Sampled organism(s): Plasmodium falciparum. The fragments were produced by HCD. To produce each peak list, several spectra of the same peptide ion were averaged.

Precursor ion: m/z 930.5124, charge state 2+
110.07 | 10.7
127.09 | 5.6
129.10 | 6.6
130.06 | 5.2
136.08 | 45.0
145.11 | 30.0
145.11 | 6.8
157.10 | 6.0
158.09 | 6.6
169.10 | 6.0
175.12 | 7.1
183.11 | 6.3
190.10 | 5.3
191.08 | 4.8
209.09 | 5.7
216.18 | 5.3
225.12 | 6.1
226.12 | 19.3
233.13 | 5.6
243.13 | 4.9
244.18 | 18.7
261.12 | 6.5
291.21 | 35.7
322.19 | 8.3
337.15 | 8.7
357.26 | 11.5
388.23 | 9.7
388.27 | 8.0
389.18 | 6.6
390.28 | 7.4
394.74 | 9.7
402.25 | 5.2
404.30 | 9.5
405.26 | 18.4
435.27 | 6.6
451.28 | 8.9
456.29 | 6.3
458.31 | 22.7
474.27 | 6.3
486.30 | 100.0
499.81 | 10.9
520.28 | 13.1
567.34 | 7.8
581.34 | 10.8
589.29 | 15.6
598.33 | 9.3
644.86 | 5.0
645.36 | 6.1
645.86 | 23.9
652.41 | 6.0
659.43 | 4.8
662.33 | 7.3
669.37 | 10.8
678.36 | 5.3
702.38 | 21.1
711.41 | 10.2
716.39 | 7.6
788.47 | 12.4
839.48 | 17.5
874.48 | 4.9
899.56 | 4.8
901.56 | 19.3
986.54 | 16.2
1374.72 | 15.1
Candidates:
#1 [iTRAQ4plex]-VIEPQYFGLAYLFR: 99%
Share of listed intensity explained: 48% | Bond coverage: 10 of 13
Marked peaks:
110.07 | 10.7 [n/a]
127.09 | 5.6 [n/a]
129.10 | 6.6 [n/a]
130.06 | 5.2 [n/a]
136.08 | 45.0 [immonium Y]
145.11 | 30.0 [whole tag]
145.11 | 6.8 [n/a]
157.10 | 6.0 [n/a]
158.09 | 6.6 [y1-NH3]
169.10 | 6.0 [n/a]
175.12 | 7.1 [y1]
183.11 | 6.3 [n/a]
190.10 | 5.3 [n/a]
191.08 | 4.8 [n/a]
209.09 | 5.7 [n/a]
216.18 | 5.3 [a1]
225.12 | 6.1 [int(IE-H2O)]
226.12 | 19.3 [int(PQ)]
233.13 | 5.6 [n/a]
243.13 | 4.9 [int(IE)]
244.18 | 18.7 [b1]
261.12 | 6.5 [n/a]
291.21 | 35.7 [n/a]
322.19 | 8.3 [y2]
337.15 | 8.7 [n/a]
357.26 | 11.5 [b2]
388.23 | 9.7 [n/a]
388.27 | 8.0 [n/a]
389.18 | 6.6 [int(PQY)]
390.28 | 7.4 [n/a]
394.74 | 9.7 [n/a]
402.25 | 5.2 [n/a]
404.30 | 9.5 [n/a]
405.26 | 18.4 [n/a]
435.27 | 6.6 [y3]
451.28 | 8.9 [n/a]
456.29 | 6.3 [n/a]
458.31 | 22.7 [a3]
474.27 | 6.3 [n/a]
486.30 | 100.0 [b3]
499.81 | 10.9 [n/a]
520.28 | 13.1 [n/a]
567.34 | 7.8 [n/a]
581.34 | 10.8 [n/a]
589.29 | 15.6 [n/a]
598.33 | 9.3 [n/a]
644.86 | 5.0 [n/a]
645.36 | 6.1 [n/a]
645.86 | 23.9 [n/a]
652.41 | 6.0 [n/a]
659.43 | 4.8 [n/a]
662.33 | 7.3 [n/a]
669.37 | 10.8 [y5]
678.36 | 5.3 [n/a]
702.38 | 21.1 [n/a]
711.41 | 10.2 [b5]
716.39 | 7.6 [n/a]
788.47 | 12.4 [n/a]
839.48 | 17.5 [y7]
874.48 | 4.9 [b6]
899.56 | 4.8 [n/a]
901.56 | 19.3 [n/a]
986.54 | 16.2 [y8]
1374.72 | 15.1 [y11]